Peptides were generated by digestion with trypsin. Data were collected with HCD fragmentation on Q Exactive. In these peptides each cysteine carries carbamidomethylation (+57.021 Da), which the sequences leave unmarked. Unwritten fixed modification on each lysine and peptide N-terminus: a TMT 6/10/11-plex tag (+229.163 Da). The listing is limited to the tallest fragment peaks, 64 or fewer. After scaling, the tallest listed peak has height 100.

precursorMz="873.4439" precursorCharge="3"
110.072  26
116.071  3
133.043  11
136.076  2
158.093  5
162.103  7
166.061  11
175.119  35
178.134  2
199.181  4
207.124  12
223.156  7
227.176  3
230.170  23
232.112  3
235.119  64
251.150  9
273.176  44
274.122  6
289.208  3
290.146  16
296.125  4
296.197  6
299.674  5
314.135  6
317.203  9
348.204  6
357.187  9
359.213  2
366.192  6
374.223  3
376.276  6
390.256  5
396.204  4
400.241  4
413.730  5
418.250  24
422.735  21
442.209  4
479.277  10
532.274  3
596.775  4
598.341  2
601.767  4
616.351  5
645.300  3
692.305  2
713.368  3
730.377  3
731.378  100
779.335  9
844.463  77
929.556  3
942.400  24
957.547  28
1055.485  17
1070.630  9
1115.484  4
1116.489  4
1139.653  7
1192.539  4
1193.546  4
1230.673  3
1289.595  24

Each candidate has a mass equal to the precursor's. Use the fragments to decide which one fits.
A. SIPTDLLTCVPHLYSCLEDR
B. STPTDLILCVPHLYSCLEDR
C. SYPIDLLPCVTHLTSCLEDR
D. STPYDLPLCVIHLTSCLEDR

B

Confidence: very high
What each peak is:
- 175.119: y1+
- 290.146: y2+
- 532.274: y4+
- 692.305: y5+
- 779.335: y6+
- 942.400: y7+
- 1055.485: y8+
- 1192.539: y9+
- 596.775: y9++
- 1289.595: y10+
- 645.300: y10++
- 317.203: b1+
- 418.250: b2+
- 616.351: b4+
- 731.378: b5+
- 844.463: b6+
- 957.547: b7+
- 1070.630: b8+
- 1230.673: b9+
- 158.093: y1-NH3+
- 400.241: b2-H2O+
- 598.341: b4-H2O+
- 713.368: b5-H2O+
- 289.208: a1+
- 390.256: a2+
- 929.556: a7+
- 199.181: int(LI-CO)
- 207.124: int(PH-CO)
- 223.156: int(HL-CO)
- 227.176: int(LI)
- 235.119: int(PH)
- 251.150: int(HL)
- 274.122: int(LC)
- 296.125: int(PTD-H2O)
- 314.135: int(PTD)
- 348.204: int(PHL)
- 110.072: imm H
- 133.043: imm C(cam)
- 136.076: imm Y
- 230.170: tag ion
- 1193.546: y9+ 13C